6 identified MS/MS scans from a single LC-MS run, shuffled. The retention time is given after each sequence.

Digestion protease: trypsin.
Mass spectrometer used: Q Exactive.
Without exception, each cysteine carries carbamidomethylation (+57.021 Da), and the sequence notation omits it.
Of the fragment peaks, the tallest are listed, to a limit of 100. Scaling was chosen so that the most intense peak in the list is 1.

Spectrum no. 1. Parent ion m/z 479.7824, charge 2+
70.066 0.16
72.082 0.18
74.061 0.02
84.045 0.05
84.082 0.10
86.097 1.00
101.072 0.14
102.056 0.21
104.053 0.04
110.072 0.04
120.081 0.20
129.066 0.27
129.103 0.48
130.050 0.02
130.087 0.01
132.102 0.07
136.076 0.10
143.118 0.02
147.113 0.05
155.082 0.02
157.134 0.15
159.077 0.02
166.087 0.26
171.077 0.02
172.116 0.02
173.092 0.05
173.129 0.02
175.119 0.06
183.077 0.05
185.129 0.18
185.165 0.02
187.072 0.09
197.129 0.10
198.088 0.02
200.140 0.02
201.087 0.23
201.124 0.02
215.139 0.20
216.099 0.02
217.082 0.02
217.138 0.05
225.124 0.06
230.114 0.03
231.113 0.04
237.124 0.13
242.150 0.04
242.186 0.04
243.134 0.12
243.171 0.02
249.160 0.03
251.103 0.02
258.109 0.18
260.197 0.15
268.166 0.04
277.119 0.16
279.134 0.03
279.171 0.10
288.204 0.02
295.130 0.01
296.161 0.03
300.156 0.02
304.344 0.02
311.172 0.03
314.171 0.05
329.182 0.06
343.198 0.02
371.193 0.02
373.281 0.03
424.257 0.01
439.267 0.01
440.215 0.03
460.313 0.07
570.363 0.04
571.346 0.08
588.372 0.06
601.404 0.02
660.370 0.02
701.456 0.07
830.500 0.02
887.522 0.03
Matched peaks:
132.102: y1 +L
260.197: y2 +K
373.281: y3 +L
460.313: y4 +S
588.372: y5 +Q
701.456: y6 +I
830.500: y7 +E
887.522: y8 +G
129.066: b2 +AG
258.109: b3 +E
371.193: b4 +I
242.186: y2-H2O
243.171: y2-NH3
570.363: y5-H2O
571.346: y5-NH3
101.072: a2
230.114: a3
343.198: a4
300.156: int(GEI)
311.172: int(IQS-H2O)
329.182: int(IQS)
84.045: imm(E-H2O)
84.082: imm(K-NH3)
86.097: imm(L/I)
102.056: imm(E)
Top hit: AGEIQSLKL - 0.99
Recorded at 61.8 min

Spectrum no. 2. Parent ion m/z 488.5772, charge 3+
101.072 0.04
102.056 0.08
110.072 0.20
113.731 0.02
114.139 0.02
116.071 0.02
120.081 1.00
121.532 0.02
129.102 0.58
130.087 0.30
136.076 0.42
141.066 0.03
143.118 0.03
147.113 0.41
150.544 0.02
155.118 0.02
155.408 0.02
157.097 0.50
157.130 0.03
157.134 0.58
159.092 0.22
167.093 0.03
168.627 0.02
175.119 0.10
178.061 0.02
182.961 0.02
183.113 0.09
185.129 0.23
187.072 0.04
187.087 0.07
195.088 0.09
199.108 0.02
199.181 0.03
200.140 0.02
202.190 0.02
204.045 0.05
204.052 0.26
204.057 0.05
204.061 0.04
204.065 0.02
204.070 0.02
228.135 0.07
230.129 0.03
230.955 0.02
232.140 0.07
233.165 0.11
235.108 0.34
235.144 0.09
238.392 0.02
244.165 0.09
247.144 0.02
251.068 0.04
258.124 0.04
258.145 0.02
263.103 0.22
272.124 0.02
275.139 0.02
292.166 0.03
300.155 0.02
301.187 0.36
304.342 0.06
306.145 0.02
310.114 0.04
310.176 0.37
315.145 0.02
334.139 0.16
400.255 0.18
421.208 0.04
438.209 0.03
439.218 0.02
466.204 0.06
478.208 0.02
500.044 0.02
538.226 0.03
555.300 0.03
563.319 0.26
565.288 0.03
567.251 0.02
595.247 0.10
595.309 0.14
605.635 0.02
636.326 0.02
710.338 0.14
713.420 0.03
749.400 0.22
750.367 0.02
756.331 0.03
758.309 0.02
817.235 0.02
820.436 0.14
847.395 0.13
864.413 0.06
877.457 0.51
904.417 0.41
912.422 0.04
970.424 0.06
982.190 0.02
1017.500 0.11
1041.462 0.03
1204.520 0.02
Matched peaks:
147.113: y1 +K
310.176: y2 +Y
439.218: y3 +E
595.309: y5 +GV
710.338: y6 +D
847.395: y7 +H
904.417: y8 +G
1017.500: y9 +I
185.129: b2 +IA
300.155: b3 +D
129.102: y1-H2O
130.087: y1-NH3
292.166: y2-H2O
421.208: y3-H2O
157.134: a2
157.097: int(GV)
167.093: int(GH-CO)
187.072: int(AD)
195.088: int(GH)
235.108: int(DF-CO)
263.103: int(DF)
272.124: int(DGV)
310.114: int(GHD)
334.139: int(ADF)
102.056: imm(E)
110.072: imm(H)
120.081: imm(F)
136.076: imm(Y)
Top hit: IADFIGHDGVEYK - 0.99
Recorded at 57.5 min

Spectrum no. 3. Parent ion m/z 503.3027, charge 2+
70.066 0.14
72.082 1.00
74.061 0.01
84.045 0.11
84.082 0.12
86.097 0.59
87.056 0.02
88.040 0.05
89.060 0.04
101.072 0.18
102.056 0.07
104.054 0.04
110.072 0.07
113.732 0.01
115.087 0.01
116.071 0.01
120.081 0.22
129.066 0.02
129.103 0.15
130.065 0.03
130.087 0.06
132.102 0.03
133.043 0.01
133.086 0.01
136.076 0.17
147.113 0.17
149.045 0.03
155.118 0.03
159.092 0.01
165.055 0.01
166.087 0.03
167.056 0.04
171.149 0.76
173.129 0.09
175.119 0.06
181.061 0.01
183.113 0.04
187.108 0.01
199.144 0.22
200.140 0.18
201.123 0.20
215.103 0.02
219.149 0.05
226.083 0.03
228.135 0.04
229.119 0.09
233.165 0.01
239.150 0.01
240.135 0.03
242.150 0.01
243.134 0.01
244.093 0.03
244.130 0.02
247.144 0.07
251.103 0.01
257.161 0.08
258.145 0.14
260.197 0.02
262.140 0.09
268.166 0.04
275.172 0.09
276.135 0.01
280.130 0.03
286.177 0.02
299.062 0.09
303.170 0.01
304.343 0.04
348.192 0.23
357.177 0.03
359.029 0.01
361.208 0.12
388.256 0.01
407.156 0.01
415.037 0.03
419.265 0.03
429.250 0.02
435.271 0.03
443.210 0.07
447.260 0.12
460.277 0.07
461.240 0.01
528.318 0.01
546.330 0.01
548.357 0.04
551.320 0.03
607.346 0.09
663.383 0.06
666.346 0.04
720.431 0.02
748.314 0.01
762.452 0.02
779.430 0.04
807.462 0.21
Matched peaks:
147.113: y1 +K
262.140: y2 +D
361.208: y3 +V
460.277: y4 +V
607.346: y5 +F
720.431: y6 +I
807.462: y7 +S
199.144: b2 +VV
286.177: b3 +S
546.330: b5 +IF
129.103: y1-H2O
130.087: y1-NH3
244.130: y2-H2O
268.166: b3-H2O
528.318: b5-H2O
171.149: a2
173.129: int(SI-CO)
183.113: int(SI-H2O)
187.108: int(VS)
201.123: int(SI)
215.103: int(VD)
219.149: int(FV-CO)
247.144: int(FV)
348.192: int(SIF)
447.260: int(VSIF)
461.240: int(FVVD)
72.082: imm(V)
84.082: imm(K-NH3)
86.097: imm(L/I)
88.040: imm(D)
120.081: imm(F)
Top hit: VVSIFVVDK - 0.99
Recorded at 69.2 min

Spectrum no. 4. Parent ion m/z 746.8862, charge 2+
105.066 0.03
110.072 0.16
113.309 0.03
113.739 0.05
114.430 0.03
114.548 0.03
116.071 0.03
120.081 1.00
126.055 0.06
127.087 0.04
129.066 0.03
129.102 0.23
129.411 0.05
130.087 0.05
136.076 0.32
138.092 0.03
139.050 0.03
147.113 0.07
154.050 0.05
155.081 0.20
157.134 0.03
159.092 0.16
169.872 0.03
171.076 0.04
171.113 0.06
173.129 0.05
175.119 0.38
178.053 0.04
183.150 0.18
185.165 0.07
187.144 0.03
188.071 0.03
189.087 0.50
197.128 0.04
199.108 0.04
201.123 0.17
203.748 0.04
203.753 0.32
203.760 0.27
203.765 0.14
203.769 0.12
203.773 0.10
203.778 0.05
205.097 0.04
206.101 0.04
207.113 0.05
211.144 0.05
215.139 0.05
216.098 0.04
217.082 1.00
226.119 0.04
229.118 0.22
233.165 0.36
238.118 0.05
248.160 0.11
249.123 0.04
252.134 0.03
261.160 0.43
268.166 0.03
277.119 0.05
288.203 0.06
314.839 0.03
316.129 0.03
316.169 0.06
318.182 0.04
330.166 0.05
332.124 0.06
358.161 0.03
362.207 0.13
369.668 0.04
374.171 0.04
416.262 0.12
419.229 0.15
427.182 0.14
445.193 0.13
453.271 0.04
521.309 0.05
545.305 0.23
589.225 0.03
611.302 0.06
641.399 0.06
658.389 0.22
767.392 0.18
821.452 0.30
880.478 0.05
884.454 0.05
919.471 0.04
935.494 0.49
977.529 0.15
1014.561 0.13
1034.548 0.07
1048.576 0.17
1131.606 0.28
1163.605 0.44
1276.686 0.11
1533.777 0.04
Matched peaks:
175.119: y1 +R
288.203: y2 +I
416.262: y3 +Q
545.305: y4 +E
658.389: y5 +L
821.452: y6 +Y
935.494: y7 +N
1048.576: y8 +L
1163.605: y9 +D
1276.686: y10 +I
217.082: b2 +SE
330.166: b3 +I
445.193: b4 +D
427.182: b4-H2O
189.087: a2
358.161: int(EID)
136.076: imm(Y)
Top hit: SEIDLNYLEQIR - 0.99
Recorded at 82.4 min

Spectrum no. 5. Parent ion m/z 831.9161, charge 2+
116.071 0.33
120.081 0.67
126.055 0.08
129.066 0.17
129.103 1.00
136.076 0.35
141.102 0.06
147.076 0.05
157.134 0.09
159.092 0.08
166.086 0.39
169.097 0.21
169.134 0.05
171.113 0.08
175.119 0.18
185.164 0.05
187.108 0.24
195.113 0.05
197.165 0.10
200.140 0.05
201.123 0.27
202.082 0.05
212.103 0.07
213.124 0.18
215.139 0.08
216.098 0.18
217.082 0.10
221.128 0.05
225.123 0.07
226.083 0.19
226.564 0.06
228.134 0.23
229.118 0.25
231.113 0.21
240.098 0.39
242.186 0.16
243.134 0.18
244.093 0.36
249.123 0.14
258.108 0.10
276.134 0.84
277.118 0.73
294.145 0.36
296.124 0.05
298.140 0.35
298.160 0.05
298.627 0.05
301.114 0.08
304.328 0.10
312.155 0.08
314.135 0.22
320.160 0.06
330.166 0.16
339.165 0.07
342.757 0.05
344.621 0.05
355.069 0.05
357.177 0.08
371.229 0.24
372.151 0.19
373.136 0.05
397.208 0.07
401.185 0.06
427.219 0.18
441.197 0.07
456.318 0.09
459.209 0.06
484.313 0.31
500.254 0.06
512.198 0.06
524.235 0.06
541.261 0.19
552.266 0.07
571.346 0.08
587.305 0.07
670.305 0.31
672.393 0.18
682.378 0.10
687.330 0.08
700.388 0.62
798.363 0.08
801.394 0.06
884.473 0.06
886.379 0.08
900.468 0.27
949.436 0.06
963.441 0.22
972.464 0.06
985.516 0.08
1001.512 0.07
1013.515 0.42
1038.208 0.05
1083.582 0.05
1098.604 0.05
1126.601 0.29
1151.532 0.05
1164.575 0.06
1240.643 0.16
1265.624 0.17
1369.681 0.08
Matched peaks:
166.086: y1 +F
294.145: y2 +Q
963.441: y8
242.186: b2 +KI
371.229: b3 +E
484.313: b4 +I
571.346: b5 +S
700.388: b6 +E
884.473: b8 +PS
1013.515: b9 +E
1126.601: b10 +L
1240.643: b11 +N
1369.681: b12 +E
276.134: y2-H2O
277.118: y2-NH3
682.378: b6-H2O
456.318: a4
672.393: a6
985.516: a9
1098.604: a10
296.124: int(SEP-H2O)
312.155: int(EIS-H2O)
314.135: int(SEP)
330.166: int(EIS)
339.165: int(ELN-H2O)
357.177: int(ELN)
372.151: int(NEQ)
427.219: int(ISEP)
459.209: int(EISE)
541.261: int(PSELN)
670.305: int(PSELNE)
120.081: imm(F)
Top hit: KIEISEPSELNEQF - 0.99
Recorded at 70.4 min

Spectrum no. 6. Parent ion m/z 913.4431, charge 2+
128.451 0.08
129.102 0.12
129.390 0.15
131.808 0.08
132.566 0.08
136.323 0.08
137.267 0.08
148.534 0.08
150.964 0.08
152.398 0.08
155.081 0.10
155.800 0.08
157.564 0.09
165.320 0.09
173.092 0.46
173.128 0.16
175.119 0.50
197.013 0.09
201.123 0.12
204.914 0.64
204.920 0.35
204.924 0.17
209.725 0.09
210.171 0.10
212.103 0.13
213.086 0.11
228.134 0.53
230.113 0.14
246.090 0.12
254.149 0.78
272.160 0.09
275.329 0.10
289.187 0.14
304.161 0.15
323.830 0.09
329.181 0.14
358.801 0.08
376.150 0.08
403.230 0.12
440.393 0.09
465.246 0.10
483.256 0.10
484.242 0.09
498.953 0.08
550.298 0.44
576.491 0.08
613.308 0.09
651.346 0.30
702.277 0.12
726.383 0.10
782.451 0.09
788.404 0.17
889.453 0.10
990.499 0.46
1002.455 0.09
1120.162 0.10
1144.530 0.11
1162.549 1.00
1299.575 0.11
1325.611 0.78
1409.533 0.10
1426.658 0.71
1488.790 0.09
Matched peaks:
175.119: y1 +R
304.161: y2 +E
403.230: y3 +V
550.298: y4 +F
651.346: y5 +T
788.404: y6 +H
889.453: y7 +T
990.499: y8 +T
1162.549: y10 +GD
1325.611: y11 +Y
1426.658: y12 +T
173.092: b2 +AT
272.160: b3 +V
1144.530: y10-H2O
155.081: b2-H2O
254.149: b3-H2O
483.256: b5-H2O
484.242: b5-NH3
173.128: int(TV-CO)
201.123: int(TV)
212.103: int(QT-H2O)
228.134: int(VQ)
230.113: int(QT)
329.181: int(TVQ)
Top hit: ATVQTYGDTTHTFVER - 0.99
Recorded at 48.4 min